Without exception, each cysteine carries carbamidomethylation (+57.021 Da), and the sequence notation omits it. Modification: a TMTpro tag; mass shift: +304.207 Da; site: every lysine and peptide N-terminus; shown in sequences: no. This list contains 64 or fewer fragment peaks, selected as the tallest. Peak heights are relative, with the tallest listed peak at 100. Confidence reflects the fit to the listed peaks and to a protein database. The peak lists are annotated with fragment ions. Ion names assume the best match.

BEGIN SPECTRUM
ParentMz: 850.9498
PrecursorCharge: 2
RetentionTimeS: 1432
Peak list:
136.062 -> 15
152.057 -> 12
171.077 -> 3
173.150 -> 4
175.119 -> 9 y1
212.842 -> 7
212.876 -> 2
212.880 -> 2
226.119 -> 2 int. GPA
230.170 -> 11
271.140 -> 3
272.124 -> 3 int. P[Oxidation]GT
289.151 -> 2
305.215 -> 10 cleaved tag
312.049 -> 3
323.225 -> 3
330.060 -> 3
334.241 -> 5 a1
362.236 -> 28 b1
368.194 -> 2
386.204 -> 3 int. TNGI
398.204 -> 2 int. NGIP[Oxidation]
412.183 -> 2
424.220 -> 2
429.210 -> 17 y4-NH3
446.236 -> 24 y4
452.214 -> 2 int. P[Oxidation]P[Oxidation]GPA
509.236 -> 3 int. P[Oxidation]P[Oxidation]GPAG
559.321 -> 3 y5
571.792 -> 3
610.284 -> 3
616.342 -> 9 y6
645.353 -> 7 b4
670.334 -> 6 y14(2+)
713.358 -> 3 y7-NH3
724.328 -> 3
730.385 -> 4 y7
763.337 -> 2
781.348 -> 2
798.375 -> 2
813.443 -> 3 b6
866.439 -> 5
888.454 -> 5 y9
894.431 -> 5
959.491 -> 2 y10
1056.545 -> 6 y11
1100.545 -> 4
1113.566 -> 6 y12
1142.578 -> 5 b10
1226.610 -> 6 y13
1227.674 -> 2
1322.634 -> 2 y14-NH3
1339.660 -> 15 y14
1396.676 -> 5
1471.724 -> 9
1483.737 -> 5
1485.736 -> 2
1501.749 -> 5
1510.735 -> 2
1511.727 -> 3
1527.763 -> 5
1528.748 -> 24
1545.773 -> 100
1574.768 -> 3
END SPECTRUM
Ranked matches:
- GP[Oxidation]P[Oxidation]GPAGTNGIP[Oxidation]GTR - 0.75
- another sequence or form - 0.25
Observed mass: 1699.885 Da

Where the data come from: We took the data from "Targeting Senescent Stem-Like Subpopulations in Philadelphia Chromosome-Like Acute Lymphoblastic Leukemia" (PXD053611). Material from Mus musculus was analysed. Cells were lysed, digested, desalted and labelled with TMT16, then pooled. The pool was separated by high-pH HPLC into 40 fractions concatenated to 20. Phosphopeptides were enriched with TiO2 and analysed on a Q Exactive HF. Sample details: run type: fraction series; material: leukemia cells from xenograft; health: CRLF2-rearranged Ph-like B-cell acute lymphoblastic leukemia; treatment: ruxolitinib in vivo; extract: TiO2 phosphopeptide enrichment; mixed channels: ruxolitinib 0, 3, 7, 28, 56 days in two xenograft models; fraction: 13. Digestion: trypsin. The peptide ions were fragmented by HCD; the mass spectrometer was Q Exactive HF.